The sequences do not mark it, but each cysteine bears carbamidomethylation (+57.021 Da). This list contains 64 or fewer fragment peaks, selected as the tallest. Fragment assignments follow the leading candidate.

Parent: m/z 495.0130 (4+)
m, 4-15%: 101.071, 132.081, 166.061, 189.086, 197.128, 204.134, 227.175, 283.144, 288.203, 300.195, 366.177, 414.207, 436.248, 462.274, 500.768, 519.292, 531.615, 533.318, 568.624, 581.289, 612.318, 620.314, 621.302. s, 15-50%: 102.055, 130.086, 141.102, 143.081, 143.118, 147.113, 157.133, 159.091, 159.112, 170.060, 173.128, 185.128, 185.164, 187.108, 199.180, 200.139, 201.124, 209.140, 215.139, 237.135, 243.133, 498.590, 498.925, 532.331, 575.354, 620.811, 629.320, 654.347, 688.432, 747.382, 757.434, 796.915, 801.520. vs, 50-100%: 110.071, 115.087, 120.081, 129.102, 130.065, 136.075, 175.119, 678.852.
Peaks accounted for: 101.071 imm. Q, 102.055 imm. E, 110.071 imm. H, 115.087 a_2, 143.081 b_2, 159.091 imm. W, 175.119 y_1, 366.177 int EVH, 436.248 y_7^2, 498.590 y_12^3, 498.925 y_12^3 13C, 500.768 y_8^2, 531.615 y_13^3, 612.318 y_15^3, 620.314 y_10-H2O^2, 620.811 y_10-NH3^2, 629.320 y_10^2, 654.347 y_5-NH3, 678.852 y_11^2, 747.382 y_12^2, 796.915 y_13^2
Putative IDs:
1. AALEVHVQEETVGPWRR (high)
PTMs: none
Molecular formula: C87H137N27O26
Theoretical neutral mass: 1976.0228 Da
Precursor mass error: +0.0 ppm
Source protein: Protein mono-ADP-ribosyltransferase PARP10 (PARP10, Q53GL7)
Position in protein: 728-744
Taxon: Homo sapiens
Precursor neutral mass: 1976.023 Da
Residues the ladder does not order: L3-E4, Q8-E9, T11-R16

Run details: Sample species: Homo sapiens. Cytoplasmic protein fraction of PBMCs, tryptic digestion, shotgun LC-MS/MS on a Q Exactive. Conditions of this sample: material: peripheral blood mononuclear cells; treatment: inflammatory stimulation; extract: cytoplasmic protein fraction; method: Q Exactive, shotgun LC-MS/MS. Proteolysis: trypsin. How were the ions fragmented? By HCD.